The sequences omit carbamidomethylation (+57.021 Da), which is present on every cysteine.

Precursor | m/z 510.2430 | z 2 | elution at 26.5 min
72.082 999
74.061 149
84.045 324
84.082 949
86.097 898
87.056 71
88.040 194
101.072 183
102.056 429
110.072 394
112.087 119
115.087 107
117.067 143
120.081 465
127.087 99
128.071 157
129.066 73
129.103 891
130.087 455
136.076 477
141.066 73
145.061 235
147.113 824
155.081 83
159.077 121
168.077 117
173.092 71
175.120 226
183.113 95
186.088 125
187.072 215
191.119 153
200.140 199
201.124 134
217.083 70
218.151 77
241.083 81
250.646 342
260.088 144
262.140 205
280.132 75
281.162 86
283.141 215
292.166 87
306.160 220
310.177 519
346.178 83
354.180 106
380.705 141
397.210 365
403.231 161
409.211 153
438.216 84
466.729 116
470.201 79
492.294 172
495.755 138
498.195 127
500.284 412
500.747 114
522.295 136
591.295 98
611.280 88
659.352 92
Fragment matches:
74.06 → immonium T
84.08 → immonium K-NH3
86.10 → immonium L/I
88.04 → immonium D
110.07 → immonium H
117.07 → a2
120.08 → immonium F
129.10 → y1-H2O
130.09 → y1-NH3
145.06 → b2
147.11 → y1
260.09 → b3
262.14 → y2
380.71 → y6++
409.21 → y3
438.22 → y7++
466.73 → y8++
470.20 → a5
498.20 → b5
522.30 → y4
611.28 → b6
659.35 → y5
Assignment: SGDTHLFDK - confident
Formula: C44H66N12O16
Mass error: -0.5 ppm
Intensity explained: 46%
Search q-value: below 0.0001
Source protein: Phosphatidylinositol-3,5-bisphosphate 3-phosphatase MTMR14 (MTMR14, Q8NCE2)
Position in protein: 186-194
Protein's organism: Homo sapiens
Order not shown by the fragments: none

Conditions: Sample source (organism): Homo sapiens. Conditions of this sample: time: 7 h; method: label-free. Protein digestion was performed with trypsin. How were the ions fragmented? By HCD.